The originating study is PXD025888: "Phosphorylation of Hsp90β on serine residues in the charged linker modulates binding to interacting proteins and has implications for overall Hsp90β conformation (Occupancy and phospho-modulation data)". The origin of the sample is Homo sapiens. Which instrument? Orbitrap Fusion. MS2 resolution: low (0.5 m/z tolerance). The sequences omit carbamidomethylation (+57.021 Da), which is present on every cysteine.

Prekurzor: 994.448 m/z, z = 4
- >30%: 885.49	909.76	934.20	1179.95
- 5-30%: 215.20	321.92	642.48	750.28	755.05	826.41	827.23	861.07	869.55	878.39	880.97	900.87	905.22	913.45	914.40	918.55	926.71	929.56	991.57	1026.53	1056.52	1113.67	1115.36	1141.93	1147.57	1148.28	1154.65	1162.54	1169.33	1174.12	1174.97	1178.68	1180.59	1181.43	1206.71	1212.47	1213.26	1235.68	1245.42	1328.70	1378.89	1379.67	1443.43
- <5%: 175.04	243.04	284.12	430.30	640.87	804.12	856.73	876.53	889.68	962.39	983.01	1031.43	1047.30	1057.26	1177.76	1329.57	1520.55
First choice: ELPPPSEEIKTGEDEDEEDNDALLKENES[Phospho]PDVRR - 0.98
Chemical formula: C161H257N44O71P
Matched intensity: 28%
Cleavages seen: 10 of 33
Protein: THO complex subunit 1 (THOC1, Q96FV9)
Location: 532-565
Taxon: Homo sapiens
Measured neutral mass: 3973.763 Da
Peak identities: {"175.04": "y1", "215.20": "a2", "243.04": "b2", "430.30": "y3", "642.48": "y5", "750.28": "b7", "755.05": "y13-H3PO4^2", "804.12": "y13^2", "826.41": "b15^2", "869.55": "y15-H3PO4^2", "918.55": "y15^2", "991.57": "y17-H3PO4^2", "1031.43": "y17-H2O^2", "1113.67": "y19-H3PO4^2", "1141.93": "y29-H2O^3", "1148.28": "y29^3", "1162.54": "y19^2", "1180.59": "y30^3", "1206.71": "y31-H2O^3", "1235.68": "y21-H3PO4^2", "1328.70": "y23-H3PO4^2", "1443.43": "y25-H3PO4^2"}